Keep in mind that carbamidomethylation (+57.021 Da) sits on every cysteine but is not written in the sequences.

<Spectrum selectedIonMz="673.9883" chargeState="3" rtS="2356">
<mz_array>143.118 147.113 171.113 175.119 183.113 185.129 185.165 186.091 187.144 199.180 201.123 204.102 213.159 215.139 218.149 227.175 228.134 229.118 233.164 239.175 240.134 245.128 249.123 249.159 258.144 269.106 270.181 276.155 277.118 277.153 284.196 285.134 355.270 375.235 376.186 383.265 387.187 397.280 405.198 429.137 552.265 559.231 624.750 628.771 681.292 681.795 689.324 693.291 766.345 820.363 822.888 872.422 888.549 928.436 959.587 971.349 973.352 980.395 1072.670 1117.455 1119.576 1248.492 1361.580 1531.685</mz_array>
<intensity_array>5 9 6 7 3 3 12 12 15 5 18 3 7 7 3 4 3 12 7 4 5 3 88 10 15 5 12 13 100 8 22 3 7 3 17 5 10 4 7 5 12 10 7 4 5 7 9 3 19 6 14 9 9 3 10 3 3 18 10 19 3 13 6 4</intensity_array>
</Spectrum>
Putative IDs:
#1 FEVLGLLMHCMHFEEK: 0.99
Calculated mass: 2018.9416 Da | Mass error: +0.7 ppm | Backbone bonds with an ion: 13 of 15 | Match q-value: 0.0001 | Measured neutral mass: 2018.943 Da | Stretches of unproven order: F1-E2, G5-L6
Ions assigned: 143.118 (internal LG-CO), 147.113 (y1), 171.113 (internal LG), 185.165 (internal VL-CO), 199.180 (internal LL-CO), 201.123 (internal EV-CO), 213.159 (internal VL), 227.175 (internal LL), 229.118 (internal EV), 249.123 (a2), 258.144 (y2-H2O), 269.106 (internal MH), 270.181 (internal VLG), 276.155 (y2), 277.118 (b2), 284.196 (internal LGL), 285.134 (internal HF), 376.186 (b3), 383.265 (internal VLGL), 387.187 (y3-H2O), 397.280 (internal LGLL), 405.198 (y3), 429.137 (internal MHC), 552.265 (y4), 559.231 (y8²⁺), 624.750 (y9²⁺), 681.292 (y10²⁺), 681.795 (y10²⁺ 13C), 689.324 (y5), 766.345 (y12²⁺), 820.363 (y6), 822.888 (y13²⁺), 872.422 (y14²⁺), 980.395 (y7), 1117.455 (y8), 1248.492 (y9), 1361.580 (y10), 1531.685 (y12)

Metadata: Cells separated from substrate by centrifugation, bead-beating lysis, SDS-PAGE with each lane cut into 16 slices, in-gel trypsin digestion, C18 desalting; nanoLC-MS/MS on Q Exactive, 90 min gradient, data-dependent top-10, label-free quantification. Sample conditions: organism: SEM1b microbial consortium (Ruminiclostridium thermocellum, Coprothermobacter proteolyticus, Methanothermobacter thermautotrophicus and others); material: cells from culture; medium: spruce cellulose medium; time: 18 h. The proteins were cleaved with trypsin. Note that the data were acquired on Q Exactive with HCD fragmentation.